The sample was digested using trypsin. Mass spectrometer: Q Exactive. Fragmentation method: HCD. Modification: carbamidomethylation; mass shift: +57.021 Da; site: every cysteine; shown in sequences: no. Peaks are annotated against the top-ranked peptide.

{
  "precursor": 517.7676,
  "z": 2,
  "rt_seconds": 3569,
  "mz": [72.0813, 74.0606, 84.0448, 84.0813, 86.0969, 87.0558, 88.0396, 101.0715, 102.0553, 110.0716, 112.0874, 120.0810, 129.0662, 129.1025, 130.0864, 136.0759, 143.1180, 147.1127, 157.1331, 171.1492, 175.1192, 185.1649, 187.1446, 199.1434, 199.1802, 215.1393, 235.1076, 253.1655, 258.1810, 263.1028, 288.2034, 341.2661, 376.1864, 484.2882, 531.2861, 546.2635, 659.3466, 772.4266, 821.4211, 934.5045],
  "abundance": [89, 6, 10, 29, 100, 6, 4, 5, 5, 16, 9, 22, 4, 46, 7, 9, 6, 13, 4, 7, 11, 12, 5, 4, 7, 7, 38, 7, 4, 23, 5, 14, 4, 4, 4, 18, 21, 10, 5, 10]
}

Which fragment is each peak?
84.0448 [imm(E-H2O)], 86.0969 [imm(L/I)], 87.0558 [imm(N)], 88.0396 [a1], 101.0715 [imm(Q)], 102.0553 [imm(E)], 112.0874 [imm(R-NH3)], 120.0810 [imm(F)], 175.1192 [y1], 235.1076 [a2], 263.1028 [b2], 376.1864 [b3], 546.2635 [y4], 659.3466 [y5], 772.4266 [y6]

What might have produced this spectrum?
DFLINQER 0.99

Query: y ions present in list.
y1, y4, y5 and y6.

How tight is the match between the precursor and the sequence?
Calculated m/z 517.7669 implies an error of +1.3 ppm.

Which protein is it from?
LRP chaperone MESD (MESD, A0A674GHE2), residues 156 to 163.